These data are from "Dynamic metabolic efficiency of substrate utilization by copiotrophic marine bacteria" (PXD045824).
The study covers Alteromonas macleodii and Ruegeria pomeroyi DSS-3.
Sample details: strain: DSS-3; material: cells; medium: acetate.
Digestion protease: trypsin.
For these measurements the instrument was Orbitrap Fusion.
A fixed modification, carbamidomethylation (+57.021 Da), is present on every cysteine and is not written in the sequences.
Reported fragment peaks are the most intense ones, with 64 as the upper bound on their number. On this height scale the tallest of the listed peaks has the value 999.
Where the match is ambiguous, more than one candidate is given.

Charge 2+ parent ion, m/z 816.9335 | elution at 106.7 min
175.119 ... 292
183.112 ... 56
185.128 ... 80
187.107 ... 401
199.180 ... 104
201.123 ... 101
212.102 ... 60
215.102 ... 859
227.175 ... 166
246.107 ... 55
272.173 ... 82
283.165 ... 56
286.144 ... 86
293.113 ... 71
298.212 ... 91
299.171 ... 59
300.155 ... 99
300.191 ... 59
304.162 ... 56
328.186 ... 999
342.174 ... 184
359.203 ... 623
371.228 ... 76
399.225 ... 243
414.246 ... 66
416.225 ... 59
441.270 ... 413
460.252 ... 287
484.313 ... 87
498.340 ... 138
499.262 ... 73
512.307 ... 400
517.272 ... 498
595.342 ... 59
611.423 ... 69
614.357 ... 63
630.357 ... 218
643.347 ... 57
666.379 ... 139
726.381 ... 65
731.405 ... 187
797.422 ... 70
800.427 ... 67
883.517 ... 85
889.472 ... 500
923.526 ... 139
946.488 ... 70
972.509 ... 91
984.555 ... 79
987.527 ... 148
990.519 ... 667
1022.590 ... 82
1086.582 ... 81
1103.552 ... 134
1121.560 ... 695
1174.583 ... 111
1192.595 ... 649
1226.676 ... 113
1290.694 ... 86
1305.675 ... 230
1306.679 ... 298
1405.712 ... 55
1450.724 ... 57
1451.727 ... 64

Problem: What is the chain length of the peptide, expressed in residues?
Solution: Its length is 16 residues.

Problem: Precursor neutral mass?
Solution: From (m/z − 1.00728) × 2 we get 1631.852 Da.

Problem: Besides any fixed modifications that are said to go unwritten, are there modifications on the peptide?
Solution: None.

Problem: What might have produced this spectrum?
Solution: DVILAMTASTLGTPSR
Confidence: near certain

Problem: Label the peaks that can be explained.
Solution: 175.12 = y_1 | 185.13 = internal-LA | 187.11 = a_2 | 199.18 = internal-IL-CO | 215.10 = b_2 | 227.18 = internal-IL | 298.21 = internal-ILA | 300.19 = a_3 | 328.19 = b_3 | 342.17 = y_3-NH3 | 359.20 = y_3 | 441.27 = b_4 | 460.25 = y_4 | 484.31 = a_5 | 499.26 = y_5-H2O | 512.31 = b_5 | 517.27 = y_5 | 630.36 = y_6 | 643.35 = b_6 | 726.38 = b_7-H2O | 731.41 = y_7 | 797.42 = b_8-H2O | 800.43 = y_8-H2O | 889.47 = y_9 | 972.51 = y_10-H2O | 990.52 = y_10 | 1103.55 = y_11-H2O | 1121.56 = y_11 | 1174.58 = y_12-H2O | 1192.60 = y_12 | 1305.68 = y_13 | 1306.68 = y_13 13C

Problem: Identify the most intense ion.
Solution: The m/z 328.186 peak is b_3, meaning the first 3 residues (DVI), charge 1+.

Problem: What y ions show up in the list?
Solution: y1, y3, y4, y5, y6, y7, y9, y10, y11, y12 and y13.